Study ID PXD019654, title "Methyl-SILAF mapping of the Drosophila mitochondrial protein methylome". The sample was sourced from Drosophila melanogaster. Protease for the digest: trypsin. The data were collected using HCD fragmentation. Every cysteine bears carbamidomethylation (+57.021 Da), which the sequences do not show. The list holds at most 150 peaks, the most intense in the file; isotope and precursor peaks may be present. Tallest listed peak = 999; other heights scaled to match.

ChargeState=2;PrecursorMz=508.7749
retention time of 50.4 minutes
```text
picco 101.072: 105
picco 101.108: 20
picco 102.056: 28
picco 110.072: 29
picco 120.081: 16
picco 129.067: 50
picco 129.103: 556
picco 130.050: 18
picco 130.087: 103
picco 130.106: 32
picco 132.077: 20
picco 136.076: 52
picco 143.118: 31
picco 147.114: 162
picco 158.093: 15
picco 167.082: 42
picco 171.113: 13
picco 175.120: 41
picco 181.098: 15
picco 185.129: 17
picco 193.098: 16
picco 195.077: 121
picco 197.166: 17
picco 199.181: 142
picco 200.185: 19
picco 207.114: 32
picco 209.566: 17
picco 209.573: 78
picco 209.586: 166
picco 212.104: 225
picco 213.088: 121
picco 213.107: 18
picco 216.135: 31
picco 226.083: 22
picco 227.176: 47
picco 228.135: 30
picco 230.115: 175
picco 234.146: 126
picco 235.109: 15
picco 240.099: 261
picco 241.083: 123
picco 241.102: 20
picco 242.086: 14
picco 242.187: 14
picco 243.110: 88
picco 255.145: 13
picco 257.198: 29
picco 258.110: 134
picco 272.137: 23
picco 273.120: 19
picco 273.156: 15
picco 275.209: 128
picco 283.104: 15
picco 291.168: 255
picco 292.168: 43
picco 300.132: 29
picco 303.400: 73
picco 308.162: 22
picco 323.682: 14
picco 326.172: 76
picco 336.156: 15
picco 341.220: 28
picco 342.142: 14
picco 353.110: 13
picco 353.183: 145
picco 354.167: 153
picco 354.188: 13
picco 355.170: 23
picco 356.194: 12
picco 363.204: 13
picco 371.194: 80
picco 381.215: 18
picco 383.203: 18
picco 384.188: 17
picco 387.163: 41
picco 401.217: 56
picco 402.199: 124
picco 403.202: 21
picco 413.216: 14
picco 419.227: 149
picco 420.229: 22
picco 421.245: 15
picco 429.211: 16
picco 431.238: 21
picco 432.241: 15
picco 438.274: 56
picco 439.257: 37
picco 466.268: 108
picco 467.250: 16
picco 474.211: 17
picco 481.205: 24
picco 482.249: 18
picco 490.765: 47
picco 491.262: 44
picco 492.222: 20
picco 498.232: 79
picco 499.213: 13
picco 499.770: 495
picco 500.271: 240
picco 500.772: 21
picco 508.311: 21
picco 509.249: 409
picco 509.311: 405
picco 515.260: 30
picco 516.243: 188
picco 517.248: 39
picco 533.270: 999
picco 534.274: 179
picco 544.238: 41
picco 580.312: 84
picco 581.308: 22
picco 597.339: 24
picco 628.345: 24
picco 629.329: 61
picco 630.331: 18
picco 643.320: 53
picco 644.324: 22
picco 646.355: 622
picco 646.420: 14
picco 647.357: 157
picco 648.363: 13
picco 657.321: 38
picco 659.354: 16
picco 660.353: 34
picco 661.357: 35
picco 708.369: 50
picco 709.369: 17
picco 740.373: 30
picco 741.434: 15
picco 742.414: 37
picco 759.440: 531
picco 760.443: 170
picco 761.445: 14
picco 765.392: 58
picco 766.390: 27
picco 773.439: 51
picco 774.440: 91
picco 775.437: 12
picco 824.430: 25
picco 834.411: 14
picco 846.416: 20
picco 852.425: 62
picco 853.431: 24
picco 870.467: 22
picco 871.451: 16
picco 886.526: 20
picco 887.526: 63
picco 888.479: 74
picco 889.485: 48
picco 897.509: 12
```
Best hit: QELINQGSK
Posterior probability: 0.99
Modified residues: none | Elemental formula: C42H73N13O16 | Monoisotopic mass: 1015.5298 Da | Precursor error: +5.3 ppm | Intensity explained: 69% | Observed mass: 1015.535 Da | Order taken from the database: none
Fragment annotation:
| m/z | ion |
|---|---|
| 101.072 | a1 |
| 101.108 | immonium K |
| 102.056 | immonium E |
| 129.103 | y1-H2O |
| 130.087 | y1-NH3 |
| 130.106 | y1-H2O isotope |
| 147.114 | y1 |
| 199.181 | internal LI-CO |
| 200.185 | internal LI-CO isotope |
| 216.135 | y2-H2O |
| 227.176 | internal LI |
| 228.135 | internal IN |
| 230.115 | a2 |
| 234.146 | y2 |
| 240.099 | b2-H2O |
| 241.083 | b2-NH3 |
| 241.102 | b2-H2O isotope |
| 242.086 | b2-NH3 isotope |
| 243.110 | internal NQ |
| 258.110 | b2 |
| 273.120 | internal QGS |
| 273.156 | y3-H2O |
| 291.168 | y3 |
| 292.168 | y3 isotope |
| 300.132 | internal NQG |
| 323.682 | y6++ |
| 341.220 | internal LIN |
| 353.183 | b3-H2O |
| 354.167 | b3-NH3 |
| 354.188 | b3-H2O isotope |
| 355.170 | b3-NH3 isotope |
| 356.194 | internal INQ |
| 371.194 | b3 |
| 387.163 | internal NQGS |
| 401.217 | y4-H2O |
| 402.199 | y4-NH3 |
| 403.202 | y4-NH3 isotope |
| 413.216 | internal INQG |
| 419.227 | y4 |
| 420.229 | y4 isotope |
| 466.268 | b4-H2O |
| 467.250 | b4-NH3 |
| 499.770 | precursor-H2O++ |
| 500.271 | precursor-H2O++ isotope |
| 500.772 | precursor-H2O++ 2nd isotope |
| 515.260 | y5-H2O |
| 516.243 | y5-NH3 |
| 517.248 | y5-NH3 isotope |
| 533.270 | y5 |
| 534.274 | y5 isotope |
| 580.312 | b5-H2O |
| 628.345 | y6-H2O |
| 629.329 | y6-NH3 |
| 630.331 | y6-NH3 isotope |
| 646.355 | y6 |
| 647.357 | y6 isotope |
| 648.363 | y6 2nd isotope |
| 708.369 | b6-H2O |
| 709.369 | b6-H2O isotope |
| 741.434 | y7-H2O |
| 742.414 | y7-NH3 |
| 759.440 | y7 |
| 760.443 | y7 isotope |
| 761.445 | y7 2nd isotope |
| 765.392 | b7-H2O |
| 766.390 | b7-H2O isotope |
| 852.425 | b8-H2O |
| 853.431 | b8-H2O isotope |
| 870.467 | y8-H2O |
| 871.451 | y8-NH3 |
| 888.479 | y8 |
| 889.485 | y8 isotope |